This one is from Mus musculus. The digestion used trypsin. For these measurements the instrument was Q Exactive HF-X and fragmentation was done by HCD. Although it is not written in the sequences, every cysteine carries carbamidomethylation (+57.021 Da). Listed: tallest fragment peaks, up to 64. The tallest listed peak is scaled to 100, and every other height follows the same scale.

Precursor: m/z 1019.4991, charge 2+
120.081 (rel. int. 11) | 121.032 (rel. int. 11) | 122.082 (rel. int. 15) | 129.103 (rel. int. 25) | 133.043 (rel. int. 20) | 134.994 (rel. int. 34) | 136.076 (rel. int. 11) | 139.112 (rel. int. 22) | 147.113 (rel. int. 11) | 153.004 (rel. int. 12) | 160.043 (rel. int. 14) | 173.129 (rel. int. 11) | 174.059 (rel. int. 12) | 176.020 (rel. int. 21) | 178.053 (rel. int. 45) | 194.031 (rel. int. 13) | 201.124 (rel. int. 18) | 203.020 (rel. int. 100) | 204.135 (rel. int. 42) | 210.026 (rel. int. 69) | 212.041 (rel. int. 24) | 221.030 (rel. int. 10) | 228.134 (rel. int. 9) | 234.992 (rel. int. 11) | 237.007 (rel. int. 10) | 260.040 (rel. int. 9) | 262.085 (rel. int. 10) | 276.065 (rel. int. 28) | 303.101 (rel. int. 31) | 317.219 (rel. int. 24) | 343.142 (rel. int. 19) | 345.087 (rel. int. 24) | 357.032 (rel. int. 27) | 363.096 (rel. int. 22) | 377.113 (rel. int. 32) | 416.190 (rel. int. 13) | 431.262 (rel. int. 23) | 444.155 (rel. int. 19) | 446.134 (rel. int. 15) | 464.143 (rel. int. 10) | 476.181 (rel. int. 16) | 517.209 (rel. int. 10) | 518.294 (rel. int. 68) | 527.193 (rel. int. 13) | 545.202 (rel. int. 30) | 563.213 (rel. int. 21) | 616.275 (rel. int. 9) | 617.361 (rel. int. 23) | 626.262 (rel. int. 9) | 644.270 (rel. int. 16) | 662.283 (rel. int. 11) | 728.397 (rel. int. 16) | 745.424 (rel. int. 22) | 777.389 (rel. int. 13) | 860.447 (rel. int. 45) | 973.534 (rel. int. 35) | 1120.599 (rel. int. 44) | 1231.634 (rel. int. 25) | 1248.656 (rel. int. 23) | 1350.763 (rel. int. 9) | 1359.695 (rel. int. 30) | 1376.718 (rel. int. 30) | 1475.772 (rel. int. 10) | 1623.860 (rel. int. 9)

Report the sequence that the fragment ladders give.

The precursor is at m/z 1019.4991, its charge is 2+, and its neutral mass is 2036.984 Da.

y series | from C-terminus | start H2O + H+ (19.018):
y1 147.113: +128.095 = K
y2 204.135: +57.022 = G
y3 317.219: +113.084 = L/I
y4 431.262: +114.043 = N
y5 518.294: +87.032 = S
y6 617.361: +99.067 = V
y7 745.424: +128.063 = Q
y8 860.447: +115.023 = D
y9 973.534: +113.087 = L/I
y10 1120.599: +147.065 = F
y11 1248.656: +128.057 = Q
y12 1376.718: +128.062 = Q
What is left from the last y ion to MH+: 661.27 = a gap that this step does not resolve

Take a proton (1.007) as the start and read the b series from the N-terminus:
b2 201.124: +200.117 = possibly L/I + S, or T + V (order not shown)
b4 476.181: +275.057 = possibly C(+57.02) + D (order not shown)
b5 563.213: +87.032 = S
b6 662.283: +99.070 = V

These steps get as far as <200.117><275.057>SVQQFLDQVSNLGK, leaving the gaps open. Each L may be isoleucine.

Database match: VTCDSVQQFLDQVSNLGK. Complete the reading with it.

VT weighs 200.116, for the gap of 200.117.
C(cam)D weighs 275.058, for the gap of 275.057.
Calculated mass 2036.984 Da; observed 2036.984 Da.

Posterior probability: 0.99
Interpreted peaks:
imm. F 120.081
y1-H2O 129.103
imm. C(cam) 133.043
y1 147.113
a2 173.129
b2 201.124
y2 204.135
internal VQ 228.134
internal TC 262.085
internal CD 276.065
y3 317.219
b3-H2O 343.142
internal CDS-H2O 345.087
internal CDS 363.096
internal TCD 377.113
y4 431.262
internal TCDS 464.143
b4 476.181
y5 518.294
b5-H2O 545.202
b5 563.213
y6 617.361
b6-H2O 644.270
b6 662.283
y7-NH3 728.397
y7 745.424
y8 860.447
y9 973.534
y10 1120.599
y11-NH3 1231.634
y11 1248.656
y12-NH3 1359.695
y12 1376.718